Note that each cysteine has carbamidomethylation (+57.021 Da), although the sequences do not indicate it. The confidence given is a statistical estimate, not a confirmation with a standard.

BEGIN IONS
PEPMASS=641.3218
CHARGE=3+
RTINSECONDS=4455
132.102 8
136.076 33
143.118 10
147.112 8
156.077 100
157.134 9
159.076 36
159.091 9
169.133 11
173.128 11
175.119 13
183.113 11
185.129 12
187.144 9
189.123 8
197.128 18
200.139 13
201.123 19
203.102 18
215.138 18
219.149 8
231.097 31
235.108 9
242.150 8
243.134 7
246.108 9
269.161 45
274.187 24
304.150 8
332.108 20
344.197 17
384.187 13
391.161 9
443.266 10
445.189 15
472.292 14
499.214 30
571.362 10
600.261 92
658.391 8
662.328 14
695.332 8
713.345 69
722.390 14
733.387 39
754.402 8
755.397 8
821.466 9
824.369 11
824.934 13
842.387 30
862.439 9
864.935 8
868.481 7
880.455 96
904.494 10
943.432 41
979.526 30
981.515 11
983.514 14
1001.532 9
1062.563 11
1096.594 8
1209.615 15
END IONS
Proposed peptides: {"SASYKPVFVTEITDDLH": "99%"}
Monoisotopic mass: 1920.9469 Da
Matched intensity: 76%
Source protein: Staphylococcal nuclease domain-containing protein 1 (SND1, Q7KZF4)
Species: Homo sapiens
Neutral mass: 1920.944 Da
Order not fixed by the main ion series: S1-A2, Y4-V7
Assignments: 156.077 -> y1, 269.161 -> y2, 384.187 -> y3, 499.214 -> y4, 600.261 -> y5, 713.345 -> y6, 842.387 -> y7, 943.432 -> y8, 159.076 -> b2, 246.108 -> b3, 733.387 -> b7, 880.455 -> b8, 979.526 -> b9, 1209.615 -> b11, 695.332 -> y6-H2O, 824.369 -> y7-H2O, 391.161 -> b4-H2O, 862.439 -> b8-H2O, 1062.563 -> b10-H2O, 169.133 -> int. PV-CO, 173.128 -> int. VT-CO, 183.113 -> int. VT-H2O, 187.144 -> int. IT-CO, 197.128 -> int. PV, 201.123 -> int. VT, 203.102 -> int. TE-CO, 215.138 -> int. IT, 231.097 -> int. TE, 243.134 -> int. EI, 332.108 -> int. TDD, 344.197 -> int. PVF, 443.266 -> int. PVFV, 445.189 -> int. ITDD, 472.292 -> int. KPVF, 136.076 -> imm(Y)

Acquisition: Biological source: Homo sapiens. Fragmentation technique: HCD.